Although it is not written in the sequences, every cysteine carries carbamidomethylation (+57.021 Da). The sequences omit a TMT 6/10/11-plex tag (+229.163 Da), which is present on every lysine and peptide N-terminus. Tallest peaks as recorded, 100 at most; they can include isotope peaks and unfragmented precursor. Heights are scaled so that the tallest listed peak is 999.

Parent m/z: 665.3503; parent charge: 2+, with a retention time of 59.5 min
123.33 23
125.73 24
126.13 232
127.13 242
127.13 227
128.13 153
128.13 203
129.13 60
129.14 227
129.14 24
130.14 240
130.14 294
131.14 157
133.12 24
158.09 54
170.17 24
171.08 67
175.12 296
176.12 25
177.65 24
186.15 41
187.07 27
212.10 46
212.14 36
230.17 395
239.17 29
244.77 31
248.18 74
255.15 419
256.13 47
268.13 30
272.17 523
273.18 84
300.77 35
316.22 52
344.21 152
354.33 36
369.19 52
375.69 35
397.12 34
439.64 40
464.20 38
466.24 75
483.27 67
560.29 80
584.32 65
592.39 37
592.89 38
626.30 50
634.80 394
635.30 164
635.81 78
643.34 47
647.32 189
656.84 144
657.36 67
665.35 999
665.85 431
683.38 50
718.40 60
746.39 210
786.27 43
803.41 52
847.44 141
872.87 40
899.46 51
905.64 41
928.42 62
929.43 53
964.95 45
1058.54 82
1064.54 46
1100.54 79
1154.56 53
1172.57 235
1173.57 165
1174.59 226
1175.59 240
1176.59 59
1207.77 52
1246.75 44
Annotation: 126.13 tag reporter | 127.13 tag reporter | 127.13 tag reporter | 128.13 tag reporter | 128.13 tag reporter | 129.13 tag reporter | 129.14 tag reporter | 129.14 tag reporter | 130.14 tag reporter | 130.14 tag reporter | 131.14 tag reporter | 158.09 y1-NH3 | 175.12 y1 | 176.12 y1 M+1 | 212.10 int(PN) | 230.17 intact tag | 255.15 y2-NH3 | 272.17 y2 | 273.18 y2 M+1 | 316.22 a1 | 344.21 b1 | 369.19 y3-NH3 | 466.24 y4-NH3 | 483.27 y4 | 560.29 b3 | 584.32 y5 | 647.32 b4 | 656.84 parent-NH3²⁺ | 665.35 parent²⁺ | 665.85 parent²⁺ M+1 | 683.38 y6 | 718.40 a5 | 746.39 b5 | 847.44 b6 | 899.46 y8 | 1058.54 b8
First choice: NSESVTPNPR
Confidence: near certain, 99%
Other possibilities: none
Modifications: only the fixed ones
Formula: C52[13C]4H93N16[15N]O20
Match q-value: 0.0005

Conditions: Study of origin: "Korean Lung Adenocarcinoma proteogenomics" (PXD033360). Derived from Homo sapiens. Sample details: material: lung tissue; clinical group: never-smoker lung adenocarcinoma without EGFR or ALK alteration; extract: tryptic peptides, high-pH reversed-phase fraction, global proteome; fraction: 12. The protein sample was treated with trypsin for digestion. Acquired on Q Exactive with HCD.